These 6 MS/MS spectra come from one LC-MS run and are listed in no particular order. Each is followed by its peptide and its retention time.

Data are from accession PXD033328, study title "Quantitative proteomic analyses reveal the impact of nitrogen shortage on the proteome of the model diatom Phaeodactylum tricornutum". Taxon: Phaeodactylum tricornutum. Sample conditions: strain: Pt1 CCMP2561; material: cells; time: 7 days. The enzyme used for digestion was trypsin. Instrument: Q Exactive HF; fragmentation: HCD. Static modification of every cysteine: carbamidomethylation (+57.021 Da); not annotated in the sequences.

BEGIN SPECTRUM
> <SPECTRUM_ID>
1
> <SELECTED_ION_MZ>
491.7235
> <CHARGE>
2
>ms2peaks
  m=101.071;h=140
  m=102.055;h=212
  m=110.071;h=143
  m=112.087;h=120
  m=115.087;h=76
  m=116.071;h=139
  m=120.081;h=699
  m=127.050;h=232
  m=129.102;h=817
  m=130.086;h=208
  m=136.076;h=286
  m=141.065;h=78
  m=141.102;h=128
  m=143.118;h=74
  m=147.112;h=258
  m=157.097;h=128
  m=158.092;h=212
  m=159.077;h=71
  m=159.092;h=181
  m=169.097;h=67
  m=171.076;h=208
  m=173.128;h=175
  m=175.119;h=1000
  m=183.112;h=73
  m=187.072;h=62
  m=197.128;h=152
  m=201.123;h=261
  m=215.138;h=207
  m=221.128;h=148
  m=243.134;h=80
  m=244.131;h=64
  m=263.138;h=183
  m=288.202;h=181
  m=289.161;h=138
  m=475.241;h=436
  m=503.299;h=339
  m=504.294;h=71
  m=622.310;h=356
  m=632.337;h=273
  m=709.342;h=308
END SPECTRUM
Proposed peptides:
#1 GDTSFWNR	0.98
What each peak is:
- 175.12: y_1
- 289.16: y_2
- 475.24: y_3
- 622.31: y_4
- 709.34: y_5
- 158.09: y_1-NH3
- 112.09: imm R-NH3
- 120.08: imm F
- 159.09: imm W
RT: 36.4 min

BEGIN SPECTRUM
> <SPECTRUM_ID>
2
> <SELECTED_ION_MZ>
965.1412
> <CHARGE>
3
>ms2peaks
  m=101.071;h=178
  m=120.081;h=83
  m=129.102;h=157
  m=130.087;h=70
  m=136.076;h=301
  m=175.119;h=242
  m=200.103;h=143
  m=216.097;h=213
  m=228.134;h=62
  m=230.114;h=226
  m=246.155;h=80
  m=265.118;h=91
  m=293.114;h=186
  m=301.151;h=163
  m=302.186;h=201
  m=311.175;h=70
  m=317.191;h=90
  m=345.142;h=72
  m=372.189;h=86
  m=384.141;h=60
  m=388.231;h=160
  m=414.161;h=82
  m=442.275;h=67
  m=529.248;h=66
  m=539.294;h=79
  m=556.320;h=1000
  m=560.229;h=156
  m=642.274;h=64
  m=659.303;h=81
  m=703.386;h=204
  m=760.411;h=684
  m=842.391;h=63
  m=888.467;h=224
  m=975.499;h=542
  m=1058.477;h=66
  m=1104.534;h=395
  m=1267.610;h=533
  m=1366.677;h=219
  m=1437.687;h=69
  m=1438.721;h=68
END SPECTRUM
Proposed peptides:
#1 TNSEQVQAQAVATQAVYESQGFPAAAAR	0.99
What each peak is:
- 175.12: y_1
- 246.16: y_2
- 317.19: y_3
- 388.23: y_4
- 556.32: y_6
- 703.39: y_7
- 760.41: y_8
- 888.47: y_9
- 975.50: y_10
- 1104.53: y_11
- 1267.61: y_12
- 1366.68: y_13
- 1437.69: y_14
- 216.10: b_2
- 560.23: b_5
- 659.30: b_6
- 539.29: y_6-NH3
- 372.19: y_8-NH3++
- 414.16: b_4-H2O
- 642.27: b_6-NH3
- 200.10: QA internal
- 228.13: QV internal
- 230.11: TQ internal
- 265.12: YE-CO internal
- 293.11: YE internal
- 301.15: ATQ internal
- 345.14: SEQ internal
- 101.07: imm Q
- 120.08: imm F
- 136.08: imm Y
RT: 74.9 min

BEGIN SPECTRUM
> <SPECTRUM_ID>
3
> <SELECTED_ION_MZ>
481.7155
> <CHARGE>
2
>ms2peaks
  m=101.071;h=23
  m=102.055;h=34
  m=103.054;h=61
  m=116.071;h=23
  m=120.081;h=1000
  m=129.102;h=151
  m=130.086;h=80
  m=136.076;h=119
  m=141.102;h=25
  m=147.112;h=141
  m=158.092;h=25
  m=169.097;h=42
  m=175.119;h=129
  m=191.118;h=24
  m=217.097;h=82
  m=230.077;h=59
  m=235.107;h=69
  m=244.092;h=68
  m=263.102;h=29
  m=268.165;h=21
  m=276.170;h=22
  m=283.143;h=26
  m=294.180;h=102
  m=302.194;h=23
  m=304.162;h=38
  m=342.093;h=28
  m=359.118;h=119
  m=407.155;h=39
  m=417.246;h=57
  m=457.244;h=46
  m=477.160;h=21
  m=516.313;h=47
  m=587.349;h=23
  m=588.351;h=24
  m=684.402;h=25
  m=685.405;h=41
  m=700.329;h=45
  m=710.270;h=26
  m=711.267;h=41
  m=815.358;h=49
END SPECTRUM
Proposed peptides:
#1 FDNEYFK	0.99
What each peak is:
- 147.11: y_1
- 294.18: y_2
- 457.24: y_3
- 700.33: y_5
- 815.36: y_6
- 263.10: b_2
- 129.10: y_1-H2O
- 130.09: y_1-NH3
- 276.17: y_2-H2O
- 235.11: a_2
- 230.08: DN internal
- 244.09: NE internal
- 359.12: DNE internal
- 407.16: NEY internal
- 102.06: imm E
- 120.08: imm F
- 136.08: imm Y
RT: 36.3 min

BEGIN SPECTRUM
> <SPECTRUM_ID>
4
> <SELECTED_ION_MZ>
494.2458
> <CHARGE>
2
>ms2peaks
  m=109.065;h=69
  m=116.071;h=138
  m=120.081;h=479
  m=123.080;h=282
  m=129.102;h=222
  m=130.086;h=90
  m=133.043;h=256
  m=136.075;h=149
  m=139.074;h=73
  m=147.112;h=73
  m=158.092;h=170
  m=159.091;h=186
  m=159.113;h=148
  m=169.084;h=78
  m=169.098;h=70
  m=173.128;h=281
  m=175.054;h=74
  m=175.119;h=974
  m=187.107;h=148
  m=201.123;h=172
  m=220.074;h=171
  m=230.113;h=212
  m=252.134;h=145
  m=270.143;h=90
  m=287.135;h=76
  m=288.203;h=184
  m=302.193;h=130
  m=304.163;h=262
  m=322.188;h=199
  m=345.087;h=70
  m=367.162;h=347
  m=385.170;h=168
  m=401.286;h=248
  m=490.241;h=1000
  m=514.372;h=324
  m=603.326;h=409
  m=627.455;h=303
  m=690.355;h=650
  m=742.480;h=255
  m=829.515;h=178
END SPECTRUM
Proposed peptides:
#1 (-17.03)-QSVSLWER	0.99
What each peak is:
- 175.12: y_1
- 304.16: y_2
- 490.24: y_3
- 603.33: y_4
- 690.36: y_5
- 385.17: b_4
- 158.09: y_1-NH3
- 287.14: y_2-NH3
- 367.16: b_4-H2O
- 270.14: a_3
- 159.11: SV-CO internal
- 169.10: SV-H2O internal
- 173.13: SL-CO internal
- 187.11: SV internal
- 201.12: SL internal
- 159.09: imm W
RT: 63.6 min

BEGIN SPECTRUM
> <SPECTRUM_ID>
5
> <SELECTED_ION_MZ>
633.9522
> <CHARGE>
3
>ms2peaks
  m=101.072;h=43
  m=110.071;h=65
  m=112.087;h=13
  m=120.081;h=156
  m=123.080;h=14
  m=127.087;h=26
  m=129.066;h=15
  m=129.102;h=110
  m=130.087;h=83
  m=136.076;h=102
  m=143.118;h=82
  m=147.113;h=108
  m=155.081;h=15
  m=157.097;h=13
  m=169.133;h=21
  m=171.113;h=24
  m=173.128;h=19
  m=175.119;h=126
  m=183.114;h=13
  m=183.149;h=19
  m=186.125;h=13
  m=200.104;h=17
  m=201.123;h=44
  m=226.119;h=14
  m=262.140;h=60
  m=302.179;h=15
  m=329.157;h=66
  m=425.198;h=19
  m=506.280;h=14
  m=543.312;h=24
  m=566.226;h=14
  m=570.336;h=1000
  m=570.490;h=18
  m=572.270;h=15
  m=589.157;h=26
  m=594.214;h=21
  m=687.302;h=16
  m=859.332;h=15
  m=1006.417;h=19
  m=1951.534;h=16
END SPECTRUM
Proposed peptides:
#1 VAQDTEHLFGDDFYDK	0.99
What each peak is:
- 147.11: y_1
- 262.14: y_2
- 425.20: y_3
- 572.27: y_4
- 687.30: y_5
- 859.33: y_7
- 1006.42: y_8
- 171.11: b_2
- 129.10: y_1-H2O
- 130.09: y_1-NH3
- 143.12: a_2
- 101.07: imm Q
- 110.07: imm H
- 120.08: imm F
- 136.08: imm Y
RT: 59.4 min

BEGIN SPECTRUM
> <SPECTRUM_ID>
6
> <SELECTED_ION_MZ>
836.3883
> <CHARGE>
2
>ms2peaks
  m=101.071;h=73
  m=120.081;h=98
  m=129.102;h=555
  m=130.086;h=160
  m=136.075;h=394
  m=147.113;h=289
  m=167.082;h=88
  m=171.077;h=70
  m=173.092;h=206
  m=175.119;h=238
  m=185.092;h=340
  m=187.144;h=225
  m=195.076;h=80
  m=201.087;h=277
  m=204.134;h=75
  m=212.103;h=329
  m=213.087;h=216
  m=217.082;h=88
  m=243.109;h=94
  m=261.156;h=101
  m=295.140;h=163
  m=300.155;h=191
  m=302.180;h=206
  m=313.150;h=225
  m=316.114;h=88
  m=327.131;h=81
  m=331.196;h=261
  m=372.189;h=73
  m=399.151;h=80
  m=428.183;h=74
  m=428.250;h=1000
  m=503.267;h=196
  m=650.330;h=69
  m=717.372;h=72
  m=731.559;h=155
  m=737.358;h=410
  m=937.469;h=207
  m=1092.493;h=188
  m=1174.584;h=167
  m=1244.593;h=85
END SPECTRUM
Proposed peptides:
#1 DPNTGSYSISFNQNK	0.99
What each peak is:
- 147.11: y_1
- 261.16: y_2
- 503.27: y_4
- 650.33: y_5
- 737.36: y_6
- 937.47: y_8
- 1244.59: y_11
- 213.09: b_2
- 327.13: b_3
- 428.18: b_4
- 129.10: y_1-H2O
- 130.09: y_1-NH3
- 372.19: y_3-NH3
- 195.08: b_2-H2O
- 185.09: a_2
- 295.14: PNT-H2O internal
- 313.15: PNT internal
- 101.07: imm Q
- 120.08: imm F
- 136.08: imm Y
RT: 41.9 min